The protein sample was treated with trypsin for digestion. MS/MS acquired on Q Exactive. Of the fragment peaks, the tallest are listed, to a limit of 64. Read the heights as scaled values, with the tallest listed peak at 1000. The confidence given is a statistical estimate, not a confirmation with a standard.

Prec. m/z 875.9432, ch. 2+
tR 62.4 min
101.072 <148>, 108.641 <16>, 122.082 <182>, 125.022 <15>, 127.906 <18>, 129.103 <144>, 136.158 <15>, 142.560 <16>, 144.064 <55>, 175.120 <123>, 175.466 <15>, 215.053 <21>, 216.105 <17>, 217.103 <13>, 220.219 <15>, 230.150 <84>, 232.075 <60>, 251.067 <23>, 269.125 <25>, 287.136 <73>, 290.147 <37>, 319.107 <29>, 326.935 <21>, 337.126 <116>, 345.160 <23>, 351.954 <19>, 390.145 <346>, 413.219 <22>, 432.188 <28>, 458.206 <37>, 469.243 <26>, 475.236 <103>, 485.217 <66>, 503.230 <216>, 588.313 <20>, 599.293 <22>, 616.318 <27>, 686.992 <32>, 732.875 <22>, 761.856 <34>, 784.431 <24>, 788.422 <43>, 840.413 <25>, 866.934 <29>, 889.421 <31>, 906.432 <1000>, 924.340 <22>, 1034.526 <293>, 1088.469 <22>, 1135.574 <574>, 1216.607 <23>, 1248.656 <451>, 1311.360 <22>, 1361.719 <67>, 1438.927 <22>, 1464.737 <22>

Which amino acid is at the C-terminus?
Arginine, written R.

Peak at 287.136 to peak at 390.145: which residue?
The two peaks differ by 103.009; this matches cysteine (C), residue mass 103.009.

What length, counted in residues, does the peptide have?
Peptide length = 15 residues.

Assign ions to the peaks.
Q immonium = 101.072 | y1 = 175.120 | CI internal = 217.103 | TK internal = 230.150 | QC internal = 232.075 | b3-H2O = 269.125 | b3 = 287.136 | y2 = 290.147 | SQC internal = 319.107 | QCI internal = 345.160 | b4 = 390.145 | SQCI internal = 432.188 | a5 = 475.236 | b5-H2O = 485.217 | b5 = 503.230 | a6 = 588.313 | b6-NH3 = 599.293 | b6 = 616.318 | y12 2+ = 732.875 | y14 2+ = 840.413 | precursor-H2O 2+ = 866.934 | y7-NH3 = 889.421 | y7 = 906.432 | y8 = 1034.526 | y9 = 1135.574 | y10 = 1248.656 | y11 = 1361.719 | y12 = 1464.737

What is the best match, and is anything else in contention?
{"ASQCIITKPYLNEDR": "secure"}